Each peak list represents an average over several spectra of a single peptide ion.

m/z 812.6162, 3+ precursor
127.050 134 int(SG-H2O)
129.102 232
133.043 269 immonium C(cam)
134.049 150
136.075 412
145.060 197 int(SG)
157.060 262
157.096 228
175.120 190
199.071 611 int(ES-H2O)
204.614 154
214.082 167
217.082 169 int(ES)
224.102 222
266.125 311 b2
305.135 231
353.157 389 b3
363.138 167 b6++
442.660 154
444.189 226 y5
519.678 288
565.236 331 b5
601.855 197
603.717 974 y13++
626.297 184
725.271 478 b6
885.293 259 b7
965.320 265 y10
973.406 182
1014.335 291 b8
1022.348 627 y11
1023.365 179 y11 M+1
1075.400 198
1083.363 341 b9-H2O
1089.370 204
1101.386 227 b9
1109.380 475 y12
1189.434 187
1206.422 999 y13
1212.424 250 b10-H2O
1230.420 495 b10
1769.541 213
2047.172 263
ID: HQSPDC(cam)C(cam)ESEPSGGSGC(cam)C(cam)HSSGG
Conf.: almost certain, 99%
Formula: C89H134N32O41S4 | Explained intensity: 67% | Order taken from the database: H1-Q2, P4-D5, G14-C18, H19-G23

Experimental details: Sample source (organism): Homo sapiens. The data were collected using HCD fragmentation.